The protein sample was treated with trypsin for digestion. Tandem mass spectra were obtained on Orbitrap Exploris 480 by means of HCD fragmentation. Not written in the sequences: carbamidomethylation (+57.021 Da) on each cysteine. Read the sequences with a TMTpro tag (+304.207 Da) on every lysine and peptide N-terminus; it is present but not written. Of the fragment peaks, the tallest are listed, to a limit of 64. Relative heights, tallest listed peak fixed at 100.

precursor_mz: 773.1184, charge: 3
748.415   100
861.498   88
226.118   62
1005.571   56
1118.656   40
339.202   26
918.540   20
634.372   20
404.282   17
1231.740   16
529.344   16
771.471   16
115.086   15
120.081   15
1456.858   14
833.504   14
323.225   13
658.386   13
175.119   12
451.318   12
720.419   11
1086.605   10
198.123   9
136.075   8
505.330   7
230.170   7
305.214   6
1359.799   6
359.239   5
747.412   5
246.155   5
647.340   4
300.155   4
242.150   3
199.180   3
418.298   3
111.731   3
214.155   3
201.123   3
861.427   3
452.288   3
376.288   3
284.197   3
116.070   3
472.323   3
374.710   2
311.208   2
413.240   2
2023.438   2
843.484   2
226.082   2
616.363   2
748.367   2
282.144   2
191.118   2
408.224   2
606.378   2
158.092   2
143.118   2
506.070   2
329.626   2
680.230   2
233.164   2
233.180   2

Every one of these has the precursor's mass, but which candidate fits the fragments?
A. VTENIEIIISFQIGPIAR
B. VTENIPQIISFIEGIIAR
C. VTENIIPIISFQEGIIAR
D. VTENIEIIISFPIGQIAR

Answer: B
Ion matches (b and y): 9 for A, 19 for B, 12 for C and 9 for D.

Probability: 99%
Fragment ions: y1 175.119, y2 246.155, y3 359.239, y4 472.323, y5 529.344, y6 658.386, y7 771.471, y8 918.540, y9 1005.571, y10 1118.656, y11 1231.740, y12 1359.799, y13 1456.858, b1 404.282, b2 505.330, b3 634.372, b4 748.415, b5 861.498, b7 1086.605, y1-17 158.092, y13-17^2+ 720.419, b5-18 843.484, a1 376.288, a3 606.378, a5 833.504, int PQ-28 198.123, int IS 201.123, int QI-28 214.155, int PQ 226.118, int QI 242.150, int IEG-18 282.144, int GII 284.197, int IEG 300.155, int IPQ 339.202, int IEGI 413.240, int IPQI 452.288, imm F 120.081, tag ion 305.214